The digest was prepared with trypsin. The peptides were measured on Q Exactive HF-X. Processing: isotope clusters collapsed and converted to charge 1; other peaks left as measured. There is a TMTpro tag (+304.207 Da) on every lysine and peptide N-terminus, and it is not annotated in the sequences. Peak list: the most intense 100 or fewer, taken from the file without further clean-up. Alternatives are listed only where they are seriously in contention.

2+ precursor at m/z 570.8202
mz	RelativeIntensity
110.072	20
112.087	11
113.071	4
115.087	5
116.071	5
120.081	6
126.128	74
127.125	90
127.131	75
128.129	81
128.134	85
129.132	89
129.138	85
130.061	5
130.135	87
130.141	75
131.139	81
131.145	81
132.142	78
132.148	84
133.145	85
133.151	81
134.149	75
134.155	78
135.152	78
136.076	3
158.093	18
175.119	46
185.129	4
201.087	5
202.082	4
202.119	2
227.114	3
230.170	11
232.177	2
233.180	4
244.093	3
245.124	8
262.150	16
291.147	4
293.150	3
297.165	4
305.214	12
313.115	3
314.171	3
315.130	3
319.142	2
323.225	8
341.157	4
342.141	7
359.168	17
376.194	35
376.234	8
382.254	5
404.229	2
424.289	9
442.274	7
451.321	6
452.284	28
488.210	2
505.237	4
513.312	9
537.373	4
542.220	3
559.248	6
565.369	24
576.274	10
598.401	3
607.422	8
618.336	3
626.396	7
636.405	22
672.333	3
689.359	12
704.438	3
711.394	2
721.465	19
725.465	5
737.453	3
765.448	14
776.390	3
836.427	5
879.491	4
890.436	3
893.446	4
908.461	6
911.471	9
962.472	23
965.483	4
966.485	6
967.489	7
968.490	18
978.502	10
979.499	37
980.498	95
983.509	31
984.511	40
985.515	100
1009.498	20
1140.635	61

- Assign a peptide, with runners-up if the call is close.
    FIAENSR | 0.99

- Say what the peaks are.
  175.119: y1 | 262.150: y2 | 376.194: y3 | 505.237: y4 | 576.274: y5 | 689.359: y6 | 452.284: b1 | 565.369: b2 | 636.405: b3 | 765.448: b4 | 879.491: b5 | 158.093: y1-17 | 245.124: y2-17 | 359.168: y3-17 | 488.210: y4-17 | 559.248: y5-17 | 672.333: y6-17 | 424.289: a1 | 537.373: a2 | 737.453: a4 | 1140.635: prec | 314.171: int(IAE) | 315.130: int(AEN) | 112.087: imm(R-17) | 120.081: imm(F) | 305.214: intact tag | 126.128: reporter ion | 127.125: reporter ion | 127.131: reporter ion | 128.129: reporter ion | 128.134: reporter ion | 129.132: reporter ion | 129.138: reporter ion | 130.135: reporter ion | 130.141: reporter ion | 131.139: reporter ion | 131.145: reporter ion | 132.142: reporter ion | 132.148: reporter ion | 133.145: reporter ion | 133.151: reporter ion | 134.149: reporter ion | 134.155: reporter ion | 135.152: reporter ion

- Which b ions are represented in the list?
  b1, b2, b3, b4 and b5.

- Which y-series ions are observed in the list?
  y1, y2, y3, y4, y5 and y6.